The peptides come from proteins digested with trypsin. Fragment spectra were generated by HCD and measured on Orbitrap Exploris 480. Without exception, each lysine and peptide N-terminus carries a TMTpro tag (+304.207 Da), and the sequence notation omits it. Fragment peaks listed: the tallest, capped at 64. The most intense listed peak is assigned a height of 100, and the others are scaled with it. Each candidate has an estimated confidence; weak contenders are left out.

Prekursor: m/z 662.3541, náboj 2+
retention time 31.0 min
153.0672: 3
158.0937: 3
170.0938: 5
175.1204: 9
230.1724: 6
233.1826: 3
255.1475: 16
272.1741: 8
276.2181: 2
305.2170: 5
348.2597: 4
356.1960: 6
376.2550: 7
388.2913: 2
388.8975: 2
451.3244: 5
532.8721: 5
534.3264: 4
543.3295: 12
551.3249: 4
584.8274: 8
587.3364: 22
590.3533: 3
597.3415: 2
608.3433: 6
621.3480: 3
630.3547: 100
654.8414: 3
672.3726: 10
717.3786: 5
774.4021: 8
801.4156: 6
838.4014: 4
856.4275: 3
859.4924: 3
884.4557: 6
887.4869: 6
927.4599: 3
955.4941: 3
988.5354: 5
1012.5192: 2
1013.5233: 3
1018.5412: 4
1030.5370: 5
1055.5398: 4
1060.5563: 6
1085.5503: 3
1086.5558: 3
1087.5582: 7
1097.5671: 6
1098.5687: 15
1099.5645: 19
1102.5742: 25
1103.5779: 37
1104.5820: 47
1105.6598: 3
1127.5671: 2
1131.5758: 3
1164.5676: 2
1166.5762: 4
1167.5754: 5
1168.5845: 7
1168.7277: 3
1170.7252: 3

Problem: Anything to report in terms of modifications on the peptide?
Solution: Yes, report oxidation on M2.

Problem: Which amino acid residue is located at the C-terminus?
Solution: R, arginine.

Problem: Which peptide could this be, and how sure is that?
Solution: AM(+15.99)EEGLTPR
Estimated confidence: 0.99

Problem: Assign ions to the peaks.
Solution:
158.09 y_1-NH3
175.12 y_1
255.15 y_2-NH3
272.17 y_2
305.22 tag ion
348.26 a_1
356.20 y_3-NH3
376.26 b_1
543.33 y_5
630.35 prec-CH4SO 2+
672.37 y_6
717.38 b_4-CH4SO
774.40 b_5-CH4SO
801.42 y_7
838.40 b_5
884.46 y_8-CH4SO
887.49 b_6-CH4SO
988.54 b_7-CH4SO
1131.58 b_8-H2O